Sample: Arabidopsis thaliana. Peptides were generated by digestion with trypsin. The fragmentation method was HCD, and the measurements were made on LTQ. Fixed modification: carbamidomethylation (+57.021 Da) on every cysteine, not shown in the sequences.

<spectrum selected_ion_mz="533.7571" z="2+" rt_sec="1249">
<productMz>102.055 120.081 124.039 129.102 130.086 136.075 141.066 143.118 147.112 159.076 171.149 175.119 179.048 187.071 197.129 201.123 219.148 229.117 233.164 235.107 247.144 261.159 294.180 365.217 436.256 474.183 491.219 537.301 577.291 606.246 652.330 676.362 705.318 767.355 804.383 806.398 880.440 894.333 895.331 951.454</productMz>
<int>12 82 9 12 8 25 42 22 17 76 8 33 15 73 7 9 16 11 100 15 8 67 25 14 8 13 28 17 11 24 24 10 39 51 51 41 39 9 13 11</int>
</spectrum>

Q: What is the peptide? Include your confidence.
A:
1) GELDDTAAFK 99%

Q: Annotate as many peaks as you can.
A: 102.055 -> E immonium, 120.081 -> F immonium, 129.102 -> y1-H2O, 130.086 -> y1-NH3, 147.112 -> y1, 159.076 -> a2, 187.071 -> b2, 294.180 -> y2, 365.217 -> y3, 436.256 -> y4, 537.301 -> y5, 652.330 -> y6, 767.355 -> y7, 880.440 -> y8

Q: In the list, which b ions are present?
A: b2.

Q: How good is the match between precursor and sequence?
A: +1.7 ppm, based on a calculated m/z of 533.7562.